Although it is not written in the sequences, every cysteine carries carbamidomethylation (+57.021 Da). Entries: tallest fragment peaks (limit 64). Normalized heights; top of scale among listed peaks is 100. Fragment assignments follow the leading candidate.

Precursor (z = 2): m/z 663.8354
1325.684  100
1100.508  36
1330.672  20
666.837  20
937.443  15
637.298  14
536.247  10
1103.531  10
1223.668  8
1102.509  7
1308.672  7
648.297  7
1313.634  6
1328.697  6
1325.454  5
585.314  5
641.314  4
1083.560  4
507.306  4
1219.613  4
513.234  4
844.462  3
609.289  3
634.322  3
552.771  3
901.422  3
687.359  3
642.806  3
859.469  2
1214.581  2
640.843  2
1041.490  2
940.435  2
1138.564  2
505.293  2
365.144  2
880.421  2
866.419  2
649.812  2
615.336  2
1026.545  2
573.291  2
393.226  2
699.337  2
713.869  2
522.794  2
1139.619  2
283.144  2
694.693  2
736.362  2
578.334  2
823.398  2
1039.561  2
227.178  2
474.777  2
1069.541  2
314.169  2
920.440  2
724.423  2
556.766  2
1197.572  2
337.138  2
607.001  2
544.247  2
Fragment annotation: 536.25 is y(5), 637.30 is y(6), 736.36 is y(7), 823.40 is y(8), 880.42 is y(9), 937.44 is y(10), 1100.51 is y(11), 227.18 is b(2), 365.14 is internal YGGS
What it could be:
  IIYGGSVTGATCK: 90%
Molecular formula: C57H95N15O19S
Calculated mass: 1325.6649 Da
Precursor mass error: -6.5 ppm
Bonds covered: 7 of 12
From protein: Triosephosphate isomerase (TPI1, P60174)
Residues: 207-219
Measured neutral mass: 1325.656 Da
Order not shown by the fragments: G9-K13

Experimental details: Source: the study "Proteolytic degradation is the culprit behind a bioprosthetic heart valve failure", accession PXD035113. Sample species: Homo sapiens. Proteolysis: trypsin. Instrument of acquisition: maXis.